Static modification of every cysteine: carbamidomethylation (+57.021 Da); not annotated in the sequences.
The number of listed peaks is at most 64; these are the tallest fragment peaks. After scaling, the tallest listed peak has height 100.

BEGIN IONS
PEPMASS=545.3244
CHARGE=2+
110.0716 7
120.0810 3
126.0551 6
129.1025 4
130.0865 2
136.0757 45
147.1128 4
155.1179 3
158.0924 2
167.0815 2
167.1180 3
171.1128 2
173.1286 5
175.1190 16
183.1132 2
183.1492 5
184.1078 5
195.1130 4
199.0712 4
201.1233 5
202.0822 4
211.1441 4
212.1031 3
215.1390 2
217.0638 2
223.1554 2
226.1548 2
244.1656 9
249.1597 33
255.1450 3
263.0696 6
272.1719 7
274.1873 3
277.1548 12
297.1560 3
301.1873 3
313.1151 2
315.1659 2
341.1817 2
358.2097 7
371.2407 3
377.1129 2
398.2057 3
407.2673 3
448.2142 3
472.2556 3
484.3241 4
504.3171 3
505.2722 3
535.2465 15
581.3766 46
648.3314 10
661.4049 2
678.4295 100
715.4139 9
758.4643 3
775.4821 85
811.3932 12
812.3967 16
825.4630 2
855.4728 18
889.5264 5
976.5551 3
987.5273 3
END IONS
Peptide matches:
  LSNPPPLVPR (99%)
Molecular formula: C50H84N14O13 | Calculated monoisotopic mass: 1088.6342 Da | Precursor mass error: +0.0 ppm | Intensity explained: 55% | Bond coverage: 9 of 9 | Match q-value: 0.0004 | Precursor neutral mass: 1088.634 Da | Residues the ladder does not order: none
Labelled peaks:
- y6+, 678.4295
- y7+, 775.4821
- y5+, 581.3766
- y1+, 175.1190
- y2+, 272.1719
- int. NP-CO, 184.1078
- a2+, 173.1286
- b2+, 201.1233
- y8+, 889.5264
- int. PL-CO, 183.1492
- int. PL, 211.1441
- int. SN, 202.0822
- int. PP, 195.1130
- y4+, 484.3241
- int. PPLV, 407.2673
- int. NP, 212.1031
- int. PPPLV, 504.3171
- y2-NH3+, 255.1450
- b3-H2O+, 297.1560
- y9+, 976.5551
- int. PP-CO, 167.1180
- y3+, 371.2407
- b2-H2O+, 183.1132
- y6-NH3+, 661.4049
- y1-NH3+, 158.0924
- b3+, 315.1659

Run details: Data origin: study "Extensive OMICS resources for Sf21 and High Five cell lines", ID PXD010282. Organisms in this study: Spodoptera frugiperda and Trichoplusia ni. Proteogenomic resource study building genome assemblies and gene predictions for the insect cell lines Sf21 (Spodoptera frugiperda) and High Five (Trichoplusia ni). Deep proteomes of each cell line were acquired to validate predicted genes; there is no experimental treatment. Experimental condition: strain: Sf21; material: cells; extract: tryptic peptides, high pH reversed-phase prefractionated; method: MaxQuant Andromeda peak list, HCD FTMS. Proteins were subjected to digestion with trypsin. Fragment m/z values are singly charged equivalents where a charge could be assigned, and as recorded otherwise.